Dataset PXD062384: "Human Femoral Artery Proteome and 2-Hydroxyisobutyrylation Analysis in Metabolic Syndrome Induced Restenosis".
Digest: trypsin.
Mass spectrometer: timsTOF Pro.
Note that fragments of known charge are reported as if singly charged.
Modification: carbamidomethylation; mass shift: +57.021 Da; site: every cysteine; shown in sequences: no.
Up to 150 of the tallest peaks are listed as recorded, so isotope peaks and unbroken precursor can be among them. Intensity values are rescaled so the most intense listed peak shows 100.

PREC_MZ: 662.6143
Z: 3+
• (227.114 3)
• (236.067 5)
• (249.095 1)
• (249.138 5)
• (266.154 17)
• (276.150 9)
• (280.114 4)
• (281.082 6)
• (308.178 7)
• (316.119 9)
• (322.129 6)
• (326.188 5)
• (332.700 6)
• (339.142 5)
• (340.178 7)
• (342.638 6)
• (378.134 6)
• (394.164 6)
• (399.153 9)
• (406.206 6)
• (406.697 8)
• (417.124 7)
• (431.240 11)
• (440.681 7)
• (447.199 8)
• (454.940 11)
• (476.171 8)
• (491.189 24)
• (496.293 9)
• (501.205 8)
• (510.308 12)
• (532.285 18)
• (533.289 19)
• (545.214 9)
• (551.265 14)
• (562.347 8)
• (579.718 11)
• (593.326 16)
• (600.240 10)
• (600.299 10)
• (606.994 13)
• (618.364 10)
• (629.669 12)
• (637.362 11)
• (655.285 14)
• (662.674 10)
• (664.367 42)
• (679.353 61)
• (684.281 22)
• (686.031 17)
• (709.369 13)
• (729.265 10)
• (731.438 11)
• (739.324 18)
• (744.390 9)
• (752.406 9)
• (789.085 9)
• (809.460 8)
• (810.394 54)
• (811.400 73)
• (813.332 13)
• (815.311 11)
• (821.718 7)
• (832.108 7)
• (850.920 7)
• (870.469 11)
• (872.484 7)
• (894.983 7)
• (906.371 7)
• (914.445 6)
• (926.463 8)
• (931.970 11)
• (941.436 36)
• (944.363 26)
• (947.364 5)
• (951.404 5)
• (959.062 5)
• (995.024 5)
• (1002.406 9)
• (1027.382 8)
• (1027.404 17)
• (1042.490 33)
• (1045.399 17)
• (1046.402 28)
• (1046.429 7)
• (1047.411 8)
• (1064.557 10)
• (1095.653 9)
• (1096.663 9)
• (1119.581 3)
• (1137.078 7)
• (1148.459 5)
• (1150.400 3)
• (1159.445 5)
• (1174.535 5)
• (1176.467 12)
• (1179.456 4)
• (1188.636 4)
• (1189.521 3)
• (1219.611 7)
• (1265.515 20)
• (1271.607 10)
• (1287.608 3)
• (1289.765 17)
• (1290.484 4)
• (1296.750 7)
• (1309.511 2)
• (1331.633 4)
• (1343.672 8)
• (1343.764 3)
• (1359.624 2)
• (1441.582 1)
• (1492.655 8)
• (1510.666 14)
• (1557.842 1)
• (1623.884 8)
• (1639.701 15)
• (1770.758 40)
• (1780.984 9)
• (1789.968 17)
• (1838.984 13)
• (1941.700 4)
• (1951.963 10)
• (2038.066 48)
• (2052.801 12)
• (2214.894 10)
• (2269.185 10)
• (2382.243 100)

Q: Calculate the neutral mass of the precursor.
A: (m/z − 1.00728) × 3 = 1984.821 Da.

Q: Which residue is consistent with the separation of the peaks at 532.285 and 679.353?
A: The observed gap, 147.068, agrees with the residue mass of phenylalanine (F), 147.068.

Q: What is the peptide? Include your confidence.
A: SQMEHAMETMMFTFHK (99%)

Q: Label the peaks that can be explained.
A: [(340.178, "y5++"), (342.638, "b6++"), (399.153, "b7-H2O++"), (431.240, "y3"), (476.171, "b4"), (532.285, "y4"), (579.718, "b10-H2O++"), (679.353, "y5"), (684.281, "b6"), (810.394, "y6"), (815.311, "b7"), (941.436, "y7"), (944.363, "b8"), (1027.404, "b9-H2O"), (1042.490, "y8"), (1045.399, "b9"), (1176.467, "b10"), (1290.484, "b11-NH3"), (1492.655, "y12-H2O"), (1510.666, "y12"), (1639.701, "y13"), (1770.758, "y14")]

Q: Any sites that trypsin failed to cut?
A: No site was missed.

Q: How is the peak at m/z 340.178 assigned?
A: At m/z 340.178: y5++, corresponding to the last 5 residues (FTFHK), charge 2+.

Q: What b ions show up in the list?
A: b4, b6, b7, b8, b9 and b10.